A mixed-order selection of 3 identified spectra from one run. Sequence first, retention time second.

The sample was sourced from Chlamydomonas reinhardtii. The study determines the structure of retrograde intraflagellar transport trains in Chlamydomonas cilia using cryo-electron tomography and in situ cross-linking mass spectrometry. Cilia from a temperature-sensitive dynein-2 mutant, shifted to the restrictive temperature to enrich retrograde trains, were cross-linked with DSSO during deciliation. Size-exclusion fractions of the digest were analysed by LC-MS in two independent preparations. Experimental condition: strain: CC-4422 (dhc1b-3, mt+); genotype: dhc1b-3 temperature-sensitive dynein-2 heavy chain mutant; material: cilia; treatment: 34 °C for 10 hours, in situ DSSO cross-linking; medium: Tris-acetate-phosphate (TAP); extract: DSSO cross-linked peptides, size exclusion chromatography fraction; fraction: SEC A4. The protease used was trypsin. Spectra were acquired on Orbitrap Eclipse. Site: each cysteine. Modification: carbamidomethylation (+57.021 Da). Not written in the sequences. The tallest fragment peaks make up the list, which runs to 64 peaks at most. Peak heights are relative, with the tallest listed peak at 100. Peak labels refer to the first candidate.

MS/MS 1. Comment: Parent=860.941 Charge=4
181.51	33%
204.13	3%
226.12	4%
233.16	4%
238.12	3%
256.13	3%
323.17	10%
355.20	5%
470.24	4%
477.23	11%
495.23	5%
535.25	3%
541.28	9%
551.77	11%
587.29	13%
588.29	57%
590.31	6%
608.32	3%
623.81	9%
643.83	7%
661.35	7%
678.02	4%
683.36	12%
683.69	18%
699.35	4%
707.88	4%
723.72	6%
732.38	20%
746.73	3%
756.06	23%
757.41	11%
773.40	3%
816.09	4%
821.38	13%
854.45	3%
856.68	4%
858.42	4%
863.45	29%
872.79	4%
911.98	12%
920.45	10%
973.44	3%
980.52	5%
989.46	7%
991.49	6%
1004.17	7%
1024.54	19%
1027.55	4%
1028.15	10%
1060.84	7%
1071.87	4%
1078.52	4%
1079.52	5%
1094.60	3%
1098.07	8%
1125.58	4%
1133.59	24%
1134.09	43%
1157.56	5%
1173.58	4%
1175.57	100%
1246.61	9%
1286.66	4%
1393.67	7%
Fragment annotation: 1175.57 = y12, 588.29 = y12++, 1134.09 = b21++ isotope, 863.45 = b16++, 1133.59 = b21++, 756.06 = b21+++, 732.38 = b20+++, 1024.54 = b19++, 683.69 = b19+++ isotope, 821.38 = y8, 587.29 = b11++, 683.36 = b19+++, 911.98 = b17++, 757.41 = b14++, 477.23 = y5, 551.77 = b10++, 323.17 = int PPQ, 920.45 = y9, 623.81 = y13++, 1246.61 = y13, 541.28 = int PPQFA, 1098.07 = b20++, 1393.67 = y14, 989.46 = b9, 661.35 = y7, 643.83 = b12++, 991.49 = y10, 590.31 = y6, 355.20 = int PSAV, 1157.56 = y12-H2O, 1079.52 = y11 isotope, 495.23 = b9++, 470.24 = int PPQF, 1078.52 = y11, 1125.58 = y22-H2O++, 856.68 = precursor-NH3++++, 858.42 = y17++, 707.88 = b13++, 1286.66 = b12, 1173.58 = b11, 226.12 = int PQ, 535.25 = int PDPPQ, 854.45 = b16-H2O++, 204.13 = y2, 608.32 = b17+++, 256.13 = int APS, 238.12 = int APS-H2O
Candidate: MPTKCNSGLLALKVPDPPQFAPSAVCAISADGK (prob. 0.99)
Retention time: 37.2 min

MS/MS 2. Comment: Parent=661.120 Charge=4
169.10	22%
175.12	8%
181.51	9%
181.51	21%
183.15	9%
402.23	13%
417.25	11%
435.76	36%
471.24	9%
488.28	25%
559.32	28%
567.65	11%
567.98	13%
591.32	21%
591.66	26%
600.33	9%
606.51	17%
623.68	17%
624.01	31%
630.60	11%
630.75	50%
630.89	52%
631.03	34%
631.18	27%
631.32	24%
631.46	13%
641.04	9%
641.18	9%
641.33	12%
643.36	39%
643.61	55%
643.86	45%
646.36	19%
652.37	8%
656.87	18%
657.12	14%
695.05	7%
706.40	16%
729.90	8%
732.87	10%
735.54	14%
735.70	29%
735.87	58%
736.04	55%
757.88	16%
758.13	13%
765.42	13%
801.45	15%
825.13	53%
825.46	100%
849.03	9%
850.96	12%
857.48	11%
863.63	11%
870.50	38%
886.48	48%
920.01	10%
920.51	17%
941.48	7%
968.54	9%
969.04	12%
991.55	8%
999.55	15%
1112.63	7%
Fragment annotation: 825.46 = y23+++ isotope, 643.61 = y24++++ isotope, 825.13 = y23+++, 886.48 = b17++, 643.86 = y24++++ 2nd isotope, 643.36 = y24++++, 870.50 = y8, 435.76 = y8++, 624.01 = b18+++ isotope, 559.32 = y5, 591.66 = b17+++ isotope, 488.28 = y4, 169.10 = b2, 591.32 = b17+++, 656.87 = precursor-NH3++++, 920.51 = y16++ isotope, 623.68 = b18+++, 706.40 = b8, 999.55 = y9, 801.45 = y22+++, 657.12 = precursor-NH3++++ isotope, 765.42 = b15++, 402.23 = b9++, 969.04 = y17++ isotope, 417.25 = y3, 857.48 = y24+++, 920.01 = y16++, 968.54 = y17++, 175.12 = y1, 991.55 = b19++, 695.05 = b20+++, 1112.63 = y10
Candidate: APAGGRPVPPLLHEHIEPLTAALER (prob. 0.99)
Retention time: 19.6 min

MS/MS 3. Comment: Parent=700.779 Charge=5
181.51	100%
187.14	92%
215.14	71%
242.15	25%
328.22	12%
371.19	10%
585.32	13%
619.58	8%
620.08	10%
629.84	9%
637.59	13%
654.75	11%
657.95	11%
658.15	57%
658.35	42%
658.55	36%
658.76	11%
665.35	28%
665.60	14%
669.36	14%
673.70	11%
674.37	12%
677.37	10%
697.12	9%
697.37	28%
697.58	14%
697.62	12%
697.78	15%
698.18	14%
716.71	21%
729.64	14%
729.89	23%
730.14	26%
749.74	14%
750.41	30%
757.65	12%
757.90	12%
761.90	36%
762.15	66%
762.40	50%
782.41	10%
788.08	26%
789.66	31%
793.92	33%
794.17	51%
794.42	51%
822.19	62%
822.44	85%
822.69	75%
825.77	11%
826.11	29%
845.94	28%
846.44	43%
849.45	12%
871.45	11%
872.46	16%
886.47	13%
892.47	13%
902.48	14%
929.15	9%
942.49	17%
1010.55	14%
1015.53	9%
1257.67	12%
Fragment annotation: 187.14 = a2, 215.14 = b2, 846.44 = y16++ isotope, 826.11 = y23+++ isotope, 697.37 = precursor-NH3^5, 845.94 = y16++, 788.08 = y22+++, 242.15 = int IAG, 716.71 = y20+++, 942.49 = y9, 697.78 = precursor-NH3^5 2nd isotope, 749.74 = y21+++, 902.48 = y17++, 697.58 = precursor-NH3^5 isotope, 585.32 = b5, 1257.67 = y12, 328.22 = b3, 849.45 = y24+++, 825.77 = y23+++, 657.95 = y30^5, 871.45 = y8, 673.70 = y19+++, 371.19 = int LQE, 677.37 = y6, 1015.53 = y28+++
Candidate: TLLQELQQALDVESKLPQHATTIAGHGQIRFG (prob. 0.99)
Retention time: 53.0 min